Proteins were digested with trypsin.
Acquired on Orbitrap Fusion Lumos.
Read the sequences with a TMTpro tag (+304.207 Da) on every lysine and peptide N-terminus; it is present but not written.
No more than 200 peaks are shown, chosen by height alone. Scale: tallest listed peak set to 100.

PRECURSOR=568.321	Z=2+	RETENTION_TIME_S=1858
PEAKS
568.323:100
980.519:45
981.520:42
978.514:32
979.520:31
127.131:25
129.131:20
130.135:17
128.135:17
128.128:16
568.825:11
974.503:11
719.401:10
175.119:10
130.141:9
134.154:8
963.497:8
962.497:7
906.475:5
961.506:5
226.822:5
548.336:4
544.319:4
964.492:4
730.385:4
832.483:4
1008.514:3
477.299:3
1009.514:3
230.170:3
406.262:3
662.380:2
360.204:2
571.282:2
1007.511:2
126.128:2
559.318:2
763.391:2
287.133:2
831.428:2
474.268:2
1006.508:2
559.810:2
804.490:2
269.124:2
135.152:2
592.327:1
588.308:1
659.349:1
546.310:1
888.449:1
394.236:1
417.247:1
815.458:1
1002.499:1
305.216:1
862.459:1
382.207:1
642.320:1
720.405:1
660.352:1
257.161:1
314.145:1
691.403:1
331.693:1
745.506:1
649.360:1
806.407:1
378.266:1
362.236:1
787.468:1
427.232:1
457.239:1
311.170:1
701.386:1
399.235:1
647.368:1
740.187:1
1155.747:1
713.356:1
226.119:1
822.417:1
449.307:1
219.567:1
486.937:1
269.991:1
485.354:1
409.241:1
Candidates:
1) TAANGIER (prob. 60%)
2) TAANGLER (prob. 35%)
Precursor neutral mass: 1134.627 Da
Peak annotations for the first candidate:
ion	m/z
y1 +R	175.119
y3 +IE	417.247
y4 +G	474.268
y5 +N	588.308
y6 +A	659.349
y7 +A	730.385
b1 +T	406.262
b2 +A	477.299
b3 +A	548.336
b4 +N	662.380
b5 +G	719.401
b6 +I	832.483
y2-NH3	287.133
y3-H2O	399.235
y4-NH3	457.239
y5-NH3	571.282
y6-NH3	642.320
y7-NH3	713.356
b5-H2O	701.386
b6-NH3	815.458
a1	378.266
a2	449.307
a5	691.403
a6	804.490
prec-H2O++	559.318
prec-NH3++	559.810
prec++	568.323
internal AANG	314.145
intact tag	305.216
reporter ion	126.128
reporter ion	127.131
reporter ion	128.128
reporter ion	128.135
reporter ion	129.131
reporter ion	130.135
reporter ion	130.141
reporter ion	134.154
reporter ion	135.152
prec++ 13C	568.825
y6 13C	660.352
b5 13C	720.405